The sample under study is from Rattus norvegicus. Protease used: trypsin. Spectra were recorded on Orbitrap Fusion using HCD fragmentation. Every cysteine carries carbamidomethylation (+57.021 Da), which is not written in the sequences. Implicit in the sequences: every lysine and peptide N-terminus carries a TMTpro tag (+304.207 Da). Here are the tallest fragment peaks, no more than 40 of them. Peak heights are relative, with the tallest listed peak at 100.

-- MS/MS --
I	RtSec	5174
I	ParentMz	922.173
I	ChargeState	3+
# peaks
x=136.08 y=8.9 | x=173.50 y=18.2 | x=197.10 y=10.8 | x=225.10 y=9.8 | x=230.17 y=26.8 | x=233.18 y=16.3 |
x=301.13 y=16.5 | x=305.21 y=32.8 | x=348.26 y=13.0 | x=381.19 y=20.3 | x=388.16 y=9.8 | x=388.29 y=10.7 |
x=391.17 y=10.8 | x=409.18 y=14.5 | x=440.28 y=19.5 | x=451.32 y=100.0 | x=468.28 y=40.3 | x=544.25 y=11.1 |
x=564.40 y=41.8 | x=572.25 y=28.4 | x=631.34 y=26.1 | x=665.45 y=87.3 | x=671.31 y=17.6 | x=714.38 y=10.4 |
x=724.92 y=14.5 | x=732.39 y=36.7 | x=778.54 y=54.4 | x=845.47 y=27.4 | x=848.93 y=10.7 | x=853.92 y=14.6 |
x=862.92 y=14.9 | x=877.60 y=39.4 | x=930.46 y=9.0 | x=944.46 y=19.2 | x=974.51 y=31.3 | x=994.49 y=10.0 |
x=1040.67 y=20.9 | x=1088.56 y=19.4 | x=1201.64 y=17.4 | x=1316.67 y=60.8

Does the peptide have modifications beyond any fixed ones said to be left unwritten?
None.

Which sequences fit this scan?
1) YYTIENLDPSSHYVITLK, 99%

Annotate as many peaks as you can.
136.08: Y immonium | 197.10: int(SH-CO) | 225.10: int(SH) | 301.13: int(HY) | 305.21: tag ion | 388.16: int(SHY) | 409.18: int(PSSH) | 440.28: a1 | 451.32: y1 | 468.28: b1 | 564.40: y2 | 572.25: int(PSSHY) | 631.34: b2 | 665.45: y3 | 671.31: int(PSSHYV) | 714.38: b3-H2O | 724.92: y10++ | 732.39: b3 | 778.54: y4 | 845.47: b4 | 853.92: b12-H2O++ | 862.92: b12++ | 877.60: y5 | 944.46: b13++ | 974.51: b5 | 1040.67: y6 | 1088.56: b6 | 1201.64: b7 | 1316.67: b8

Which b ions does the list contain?
b1, b2, b3, b4, b5, b6, b7, b8, b12 and b13.

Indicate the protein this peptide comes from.
Neogenin (Neo1, P97603), residues 762 to 779.